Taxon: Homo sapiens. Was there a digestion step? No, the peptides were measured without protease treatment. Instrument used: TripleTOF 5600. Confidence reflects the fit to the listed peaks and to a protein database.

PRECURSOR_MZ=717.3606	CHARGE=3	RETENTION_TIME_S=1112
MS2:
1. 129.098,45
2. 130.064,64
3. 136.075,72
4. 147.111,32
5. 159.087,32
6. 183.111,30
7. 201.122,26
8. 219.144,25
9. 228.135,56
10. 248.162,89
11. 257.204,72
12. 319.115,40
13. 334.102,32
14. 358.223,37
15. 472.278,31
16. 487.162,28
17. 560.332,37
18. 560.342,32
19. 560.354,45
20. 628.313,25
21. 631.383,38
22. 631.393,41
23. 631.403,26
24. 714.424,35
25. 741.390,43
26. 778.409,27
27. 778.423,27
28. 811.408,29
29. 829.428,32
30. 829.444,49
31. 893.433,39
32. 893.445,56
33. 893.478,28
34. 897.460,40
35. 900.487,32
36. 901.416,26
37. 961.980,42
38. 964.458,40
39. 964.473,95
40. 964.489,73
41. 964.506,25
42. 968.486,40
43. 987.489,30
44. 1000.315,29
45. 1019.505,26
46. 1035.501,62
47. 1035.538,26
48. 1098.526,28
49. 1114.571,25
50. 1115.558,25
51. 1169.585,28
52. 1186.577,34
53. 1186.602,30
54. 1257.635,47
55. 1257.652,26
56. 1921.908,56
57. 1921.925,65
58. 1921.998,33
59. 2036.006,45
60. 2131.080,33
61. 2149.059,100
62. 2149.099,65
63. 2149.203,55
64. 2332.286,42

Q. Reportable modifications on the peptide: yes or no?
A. Yes. Modification list: oxidation on M13.

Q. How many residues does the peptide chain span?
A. 19 residues in total.

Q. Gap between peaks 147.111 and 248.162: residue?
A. Taking the difference yields 101.051, in agreement with threonine (T), residue mass 101.048.

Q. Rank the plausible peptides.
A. LNEDLRSWTAADM(+15.99)AAQITK (almost certain, 99%)

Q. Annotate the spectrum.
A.
- 147.11: y(1)+
- 228.14: b(2)+
- 248.16: y(2)+
- 334.10: internal-ADM(+15.99)
- 472.28: y(4)-NH3+
- 560.34: y(5)+
- 631.38: y(6)+
- 714.42: y(7)-CH4SO+
- 741.39: b(6)+
- 778.41: y(7)+
- 811.41: b(7)-NH3+
- 829.44: y(8)-CH4SO+
- 893.45: y(8)+
- 897.46: y(16)++
- 900.49: y(9)-CH4SO+
- 961.98: y(17)++
- 964.47: y(9)+
- 1035.50: y(10)+
- 1098.53: b(9)-NH3+
- 1115.56: b(9)+
- 1169.59: b(10)-NH3+
- 1186.58: b(10)+
- 1257.64: b(11)+

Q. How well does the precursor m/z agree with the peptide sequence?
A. Referenced to the computed m/z of 717.3564, the error is +5.9 ppm.

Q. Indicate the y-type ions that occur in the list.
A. y1, y2, y5, y6, y7, y8, y9, y10, y16 and y17.